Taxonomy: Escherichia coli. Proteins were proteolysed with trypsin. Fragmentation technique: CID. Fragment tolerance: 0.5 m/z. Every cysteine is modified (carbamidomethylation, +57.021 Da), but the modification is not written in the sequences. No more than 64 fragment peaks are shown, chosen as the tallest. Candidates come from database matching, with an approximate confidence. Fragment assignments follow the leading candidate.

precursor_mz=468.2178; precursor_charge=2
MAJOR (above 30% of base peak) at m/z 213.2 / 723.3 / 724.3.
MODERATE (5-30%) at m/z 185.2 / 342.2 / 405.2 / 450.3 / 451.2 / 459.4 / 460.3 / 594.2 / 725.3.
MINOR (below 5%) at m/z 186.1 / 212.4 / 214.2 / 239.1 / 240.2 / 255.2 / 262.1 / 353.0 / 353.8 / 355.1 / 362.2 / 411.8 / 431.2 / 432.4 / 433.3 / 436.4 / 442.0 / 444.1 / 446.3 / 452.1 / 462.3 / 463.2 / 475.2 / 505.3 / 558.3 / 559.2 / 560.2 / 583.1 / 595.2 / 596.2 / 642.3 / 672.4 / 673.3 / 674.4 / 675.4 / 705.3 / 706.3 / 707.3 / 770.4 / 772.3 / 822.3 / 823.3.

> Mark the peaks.
185.2 = a2; 213.2 = b2; 342.2 = b3; 362.2 = y5^2+; 431.2 = y3; 459.4 = precursor-18^2+; 594.2 = y4; 595.2 = y4 isotope; 642.3 = b5; 723.3 = y5; 724.3 = y5 isotope; 770.4 = b6; 822.3 = y6; 823.3 = y6 isotope

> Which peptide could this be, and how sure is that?
LVEYHQM(ox)
Chance of being right: 0.99

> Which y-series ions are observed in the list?
y3, y4, y5 and y6.

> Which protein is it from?
Adenylate kinase (adk, P69442), residues 168 to 174.

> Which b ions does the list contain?
b2, b3, b5 and b6.

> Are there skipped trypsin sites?
None present.